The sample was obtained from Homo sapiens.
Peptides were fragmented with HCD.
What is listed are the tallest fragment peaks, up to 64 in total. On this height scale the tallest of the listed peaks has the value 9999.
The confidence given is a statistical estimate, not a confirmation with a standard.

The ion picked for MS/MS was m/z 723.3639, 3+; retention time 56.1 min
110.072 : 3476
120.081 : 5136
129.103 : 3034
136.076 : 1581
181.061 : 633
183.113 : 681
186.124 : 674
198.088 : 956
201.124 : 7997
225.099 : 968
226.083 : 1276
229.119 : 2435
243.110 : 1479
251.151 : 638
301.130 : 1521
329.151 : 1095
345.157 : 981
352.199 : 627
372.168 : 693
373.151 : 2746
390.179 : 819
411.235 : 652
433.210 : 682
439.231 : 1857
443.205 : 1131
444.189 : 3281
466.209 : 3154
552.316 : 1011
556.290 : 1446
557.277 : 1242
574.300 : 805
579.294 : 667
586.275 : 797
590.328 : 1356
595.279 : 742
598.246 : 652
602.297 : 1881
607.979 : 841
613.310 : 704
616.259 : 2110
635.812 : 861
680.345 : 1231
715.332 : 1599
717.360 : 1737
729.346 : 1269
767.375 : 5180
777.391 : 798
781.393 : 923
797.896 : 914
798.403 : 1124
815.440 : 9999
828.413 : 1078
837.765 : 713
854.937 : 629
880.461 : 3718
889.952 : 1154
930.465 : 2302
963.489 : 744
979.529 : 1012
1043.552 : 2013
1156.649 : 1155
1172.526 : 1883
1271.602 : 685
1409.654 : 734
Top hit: QNFALGKGDEEVISTLHYF - high
Mods: none; Chemical formula: C99H146N24O31; Theoretical neutral mass: 2167.0586 Da; Share of listed intensity explained: 65%; Bonds covered: 11 of 18; Protein match: DCC-interacting protein 13-beta (APPL2, Q8NEU8); Taxon: Homo sapiens; Measured neutral mass: 2167.070 Da; Residues whose order the peaks leave open: Q1-N2, A4-L5, G6-K7, G8-E11, Y18-F19
Identified fragments:
110.07: immonium H
120.08: immonium F
136.08: immonium Y
183.11: internal-IS-18
186.12: internal-GK
201.12: internal-IS
225.10: b2-18
226.08: b2-17
229.12: internal-EV
243.11: b2
251.15: internal-LH
301.13: internal-HY
329.15: y2
352.20: internal-TLH
372.17: b3-18
373.15: b3-17
390.18: b3
439.23: internal-STLH
443.21: b4-18
444.19: b4-17
466.21: y3
556.29: b5-18
557.28: b5-17
574.30: b5
579.29: y4
586.28: b11-18(2+)
595.28: b11(2+)
613.31: b6-18
635.81: b12-18(2+)
680.35: y5
717.36: p-18(3+)
767.38: y6
797.90: y14(2+)
798.40: y14(2+) M+1
880.46: y7
889.95: y16(2+)
963.49: y17(2+)
979.53: y8
1172.53: b11-17
1271.60: b12-17
1409.65: y12